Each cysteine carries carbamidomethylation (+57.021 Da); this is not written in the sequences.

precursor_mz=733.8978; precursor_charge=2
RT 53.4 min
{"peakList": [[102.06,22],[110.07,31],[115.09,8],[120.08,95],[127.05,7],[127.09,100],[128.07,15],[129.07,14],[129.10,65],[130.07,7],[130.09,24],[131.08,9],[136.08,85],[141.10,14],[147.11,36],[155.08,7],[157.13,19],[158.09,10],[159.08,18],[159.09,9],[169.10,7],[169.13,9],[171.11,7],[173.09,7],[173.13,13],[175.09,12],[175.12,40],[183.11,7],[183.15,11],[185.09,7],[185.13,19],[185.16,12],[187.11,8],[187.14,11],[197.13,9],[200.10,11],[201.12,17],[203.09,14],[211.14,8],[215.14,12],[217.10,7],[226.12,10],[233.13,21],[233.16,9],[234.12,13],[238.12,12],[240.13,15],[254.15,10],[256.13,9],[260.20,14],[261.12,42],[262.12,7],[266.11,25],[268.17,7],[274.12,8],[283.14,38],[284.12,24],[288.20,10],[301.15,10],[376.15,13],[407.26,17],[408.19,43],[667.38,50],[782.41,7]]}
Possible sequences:
1. EK[Carbamyl]LGTIDPYFIK: 75%
2. [Carbamyl]-EKLGTIDPYFIK: 10%
Localization is not certain.
Identified fragments, assuming the first: 102.06: a1 | 120.08: immonium F | 129.10: y1-H2O | 130.09: y1-NH3 | 136.08: immonium Y | 147.11: y1 | 260.20: y2 | 283.14: b2-H2O | 284.12: b2-NH3 | 301.15: b2 | 376.15: internal-DPY | 407.26: y3 | 408.19: internal-PYF | 667.38: y5 | 782.41: y6

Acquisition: Digestion: trypsin. Note that fragmentation was by HCD.